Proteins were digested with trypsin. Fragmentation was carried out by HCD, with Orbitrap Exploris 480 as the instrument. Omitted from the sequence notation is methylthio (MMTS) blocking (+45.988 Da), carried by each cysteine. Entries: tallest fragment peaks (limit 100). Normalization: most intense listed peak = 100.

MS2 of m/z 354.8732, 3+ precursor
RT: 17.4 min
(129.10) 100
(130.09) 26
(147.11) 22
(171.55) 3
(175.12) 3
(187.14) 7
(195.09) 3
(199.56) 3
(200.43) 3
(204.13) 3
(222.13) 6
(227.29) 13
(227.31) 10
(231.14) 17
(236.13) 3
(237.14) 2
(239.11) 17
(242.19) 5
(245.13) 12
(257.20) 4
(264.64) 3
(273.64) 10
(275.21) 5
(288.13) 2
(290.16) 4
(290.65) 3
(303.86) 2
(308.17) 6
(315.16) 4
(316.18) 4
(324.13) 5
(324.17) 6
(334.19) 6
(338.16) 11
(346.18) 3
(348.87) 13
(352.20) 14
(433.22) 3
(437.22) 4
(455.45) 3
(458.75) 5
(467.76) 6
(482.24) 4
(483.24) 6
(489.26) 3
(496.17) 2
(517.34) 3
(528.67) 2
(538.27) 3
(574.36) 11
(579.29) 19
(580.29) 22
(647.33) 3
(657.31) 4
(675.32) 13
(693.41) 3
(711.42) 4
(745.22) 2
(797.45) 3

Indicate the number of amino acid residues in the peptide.
Its length is 9 residues.

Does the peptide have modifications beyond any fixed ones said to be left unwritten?
No, nothing to report.

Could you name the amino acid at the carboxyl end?
K, that is, lysine.

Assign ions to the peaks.
y1 +K 147.11, y2 +K 275.21, y4 +EI 517.34, y5 +G 574.36, y6 +H 711.42, b2 +HT 239.11, b3 +I 352.20, b4 +H 489.26, b4++ 245.13, b5++ +G 273.64, b6 +E 675.32, b6++ 338.16, b8++ +IK 458.75, y1-H2O 129.10, y1-NH3 130.09, y2-H2O 257.20, y6-H2O 693.41, b3-H2O 334.19, b4-H2O++ 236.13, b5-H2O++ 264.64, b6-H2O 657.31, a6 647.33, precursor-H2O+++ 348.87, int IHG 308.17, int HGE 324.13, int IHGE 437.22

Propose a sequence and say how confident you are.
{"HTIHGEIKK": 0.99}

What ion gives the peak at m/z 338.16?
Ion: b6++. m/z: 338.16. Corresponds to the first 6 residues (HTIHGE), charge 2+.

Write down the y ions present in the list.
y1, y2, y4, y5 and y6.

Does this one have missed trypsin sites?
1 (after K8).